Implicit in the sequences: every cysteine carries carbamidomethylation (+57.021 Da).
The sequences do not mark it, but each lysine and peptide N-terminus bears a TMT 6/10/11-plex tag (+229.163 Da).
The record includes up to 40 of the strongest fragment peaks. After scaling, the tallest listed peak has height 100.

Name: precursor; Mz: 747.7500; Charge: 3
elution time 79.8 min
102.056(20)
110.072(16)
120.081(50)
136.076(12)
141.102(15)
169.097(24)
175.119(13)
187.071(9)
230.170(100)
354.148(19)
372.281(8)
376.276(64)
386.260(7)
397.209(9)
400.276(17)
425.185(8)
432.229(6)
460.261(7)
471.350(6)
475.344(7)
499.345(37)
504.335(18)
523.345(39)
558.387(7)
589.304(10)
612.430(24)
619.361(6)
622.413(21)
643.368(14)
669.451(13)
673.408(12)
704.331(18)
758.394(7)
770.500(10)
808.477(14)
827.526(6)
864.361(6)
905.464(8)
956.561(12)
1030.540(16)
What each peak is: {"immonium E": 102.056, "immonium F": 120.081, "internal GE": 187.071, "intact tag": 230.170, "a2": 372.281, "y1": 376.276, "b2": 400.276, "a3": 471.350, "b3": 499.345, "y2": 523.345, "b4": 612.430, "y3": 622.413, "b5": 669.451, "b6": 770.500, "y5": 808.477, "b7": 827.526, "b8": 956.561}
Shortlist: {"GIVIGTGENSEFGEVFK": "99%"}
Elemental formula: C96[13C]8H163N21[15N]2O31
Calculated monoisotopic mass: 2240.2094 Da
Cleavages seen: 11 of 16
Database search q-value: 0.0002
Neutral mass: 2240.228 Da
Stretches of unproven order: G1-I2, N9-F12, G13-E14

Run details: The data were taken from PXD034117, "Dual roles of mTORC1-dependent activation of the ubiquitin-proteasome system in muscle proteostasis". The material is from Mus musculus. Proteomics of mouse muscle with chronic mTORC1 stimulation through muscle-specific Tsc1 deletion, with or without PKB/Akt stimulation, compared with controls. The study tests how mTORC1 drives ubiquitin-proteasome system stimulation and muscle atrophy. Proteins were subjected to digestion with trypsin. Instrument: Q Exactive HF.